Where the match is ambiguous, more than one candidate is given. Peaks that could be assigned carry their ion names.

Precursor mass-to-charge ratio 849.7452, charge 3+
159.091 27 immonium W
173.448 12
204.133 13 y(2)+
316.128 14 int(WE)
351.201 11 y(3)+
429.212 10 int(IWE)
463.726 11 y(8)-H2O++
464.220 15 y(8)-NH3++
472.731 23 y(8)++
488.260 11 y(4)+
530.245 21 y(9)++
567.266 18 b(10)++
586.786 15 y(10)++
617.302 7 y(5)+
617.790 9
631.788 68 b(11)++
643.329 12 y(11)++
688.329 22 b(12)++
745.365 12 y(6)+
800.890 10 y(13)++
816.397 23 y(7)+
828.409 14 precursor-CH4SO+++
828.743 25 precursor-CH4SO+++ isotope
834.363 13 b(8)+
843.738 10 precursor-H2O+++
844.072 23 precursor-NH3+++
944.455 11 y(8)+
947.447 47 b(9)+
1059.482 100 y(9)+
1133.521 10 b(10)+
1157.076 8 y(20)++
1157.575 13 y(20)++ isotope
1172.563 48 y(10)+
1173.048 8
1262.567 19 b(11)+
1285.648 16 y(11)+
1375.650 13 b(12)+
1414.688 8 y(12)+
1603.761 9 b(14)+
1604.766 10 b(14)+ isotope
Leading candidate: SM[Oxidation]GGKEDLIWELLN[Deamidated]QAQEHFGK (99%)
Modifications: oxidation on M2 and deamidation on N14 | Calculated monoisotopic mass: 2546.2111 Da | Cleavages seen: 14 of 21 | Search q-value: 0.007 | Species: Homo sapiens | Order taken from the database: S1-M2, G3-L8, G21-K22

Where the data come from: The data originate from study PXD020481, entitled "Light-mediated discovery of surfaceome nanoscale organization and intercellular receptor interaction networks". The sample: organism: Homo sapiens; material: purified holo-transferrin coupled to thiorhodamine singlet oxygen generator; biocytin-hydrazide: none; method: nanoLC reversed phase C18, Orbitrap Fusion Lumos, data-dependent acquisition. Enzyme: trypsin. These are HCD spectra.